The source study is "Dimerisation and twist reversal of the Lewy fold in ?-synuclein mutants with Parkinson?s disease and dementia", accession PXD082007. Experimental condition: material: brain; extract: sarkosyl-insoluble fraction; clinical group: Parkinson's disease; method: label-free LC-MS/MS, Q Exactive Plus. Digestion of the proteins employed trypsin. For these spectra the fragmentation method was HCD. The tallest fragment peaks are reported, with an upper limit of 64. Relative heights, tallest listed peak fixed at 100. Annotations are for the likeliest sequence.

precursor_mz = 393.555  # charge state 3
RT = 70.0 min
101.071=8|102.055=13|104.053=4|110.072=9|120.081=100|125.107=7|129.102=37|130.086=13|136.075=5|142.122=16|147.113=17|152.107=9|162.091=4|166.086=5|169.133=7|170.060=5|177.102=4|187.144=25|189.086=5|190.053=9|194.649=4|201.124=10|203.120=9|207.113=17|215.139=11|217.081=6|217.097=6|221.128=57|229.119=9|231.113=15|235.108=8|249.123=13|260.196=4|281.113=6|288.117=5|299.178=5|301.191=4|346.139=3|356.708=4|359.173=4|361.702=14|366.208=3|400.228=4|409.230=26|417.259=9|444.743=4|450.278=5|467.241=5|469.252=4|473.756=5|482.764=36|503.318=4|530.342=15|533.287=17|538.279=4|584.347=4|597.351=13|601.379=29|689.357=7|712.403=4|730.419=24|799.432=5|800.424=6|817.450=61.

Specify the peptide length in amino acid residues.
It contains 10 residues.

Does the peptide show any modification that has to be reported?
No, none to report.

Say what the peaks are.
102.06 -> immonium E; 120.08 -> immonium F; 129.10 -> y1-H2O; 130.09 -> y1-NH3; 147.11 -> y1; 187.14 -> a2; 189.09 -> int. SE-CO; 207.11 -> int. FS-CO; 215.14 -> b2; 217.08 -> int. SE; 217.10 -> int. FS-H2O; 221.13 -> int. TF-CO; 231.11 -> int. TF-H2O; 235.11 -> int. FS; 249.12 -> int. TF; 288.12 -> int. SEA; 301.19 -> y5²⁺; 356.71 -> y6-H2O²⁺; 400.23 -> y3-NH3; 409.23 -> y7²⁺; 417.26 -> y3; 473.76 -> y8-H2O²⁺; 482.76 -> y8²⁺; 530.34 -> y4; 533.29 -> y9²⁺; 584.35 -> y5-NH3; 601.38 -> y5; 712.40 -> y6-H2O; 730.42 -> y6; 800.42 -> y7-NH3; 817.45 -> y7

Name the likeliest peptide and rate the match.
LTFSEAIRNK
Chance of being right: 0.99

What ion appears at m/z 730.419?
m/z 730.419 corresponds to y6, i.e. the last 6 residues (EAIRNK), charge 1+.

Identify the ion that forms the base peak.
m/z 120.081 is immonium F: the immonium ion of phenylalanine.

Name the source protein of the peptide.
Glutamate receptor 4 (GRIA4, P48058), residues 849 to 858.

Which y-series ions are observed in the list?
y1, y3, y4, y5, y6, y7, y8 and y9.